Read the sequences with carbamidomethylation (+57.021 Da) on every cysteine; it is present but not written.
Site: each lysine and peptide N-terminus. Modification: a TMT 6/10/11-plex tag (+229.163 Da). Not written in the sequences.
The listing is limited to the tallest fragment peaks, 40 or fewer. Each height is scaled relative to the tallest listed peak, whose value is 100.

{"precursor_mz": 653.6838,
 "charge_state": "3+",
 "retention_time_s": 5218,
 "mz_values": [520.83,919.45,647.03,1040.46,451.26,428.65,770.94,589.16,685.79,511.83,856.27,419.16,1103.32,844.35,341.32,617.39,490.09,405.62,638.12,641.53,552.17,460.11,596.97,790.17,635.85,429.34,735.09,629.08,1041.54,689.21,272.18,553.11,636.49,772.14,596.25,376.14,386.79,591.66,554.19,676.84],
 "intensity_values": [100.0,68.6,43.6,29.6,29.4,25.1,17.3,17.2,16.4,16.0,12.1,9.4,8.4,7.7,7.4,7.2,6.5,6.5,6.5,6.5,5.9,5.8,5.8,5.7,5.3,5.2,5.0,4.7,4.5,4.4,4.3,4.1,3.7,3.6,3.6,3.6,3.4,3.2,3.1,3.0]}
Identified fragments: 272.18 (y2), 419.16 (y3), 428.65 (y8^2), 490.09 (y4), 511.83 (y10-H2O^2), 520.83 (y10^2), 552.17 (b7^2), 589.16 (y5), 591.66 (b8-H2O^2), 629.08 (b9^2), 635.85 (y12^2), 676.84 (b10-H2O^2), 685.79 (b10^2), 689.21 (b3), 770.94 (b12^2), 790.17 (b4), 844.35 (b13^2), 856.27 (y8), 919.45 (b5), 1040.46 (y10), 1041.54 (y10 M+1), 1103.32 (b7)
Top candidate: IWCTEPSPGIVAFPR (99%)
Error: +0.4 ppm | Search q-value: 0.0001 | From protein: BDNF/NT-3 growth factors receptor (Ntrk2, P15209) | Species: Mus musculus | Order taken from the database: I1-C3, P6-S7, P8-G9, P14-R15

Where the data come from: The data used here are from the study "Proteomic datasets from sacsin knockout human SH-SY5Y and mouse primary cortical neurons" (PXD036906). Sample organism: Mus musculus. Proteolysis was carried out with trypsin. Fragmentation used: CID. Fragment masses are of low resolution, good to about 0.5 m/z.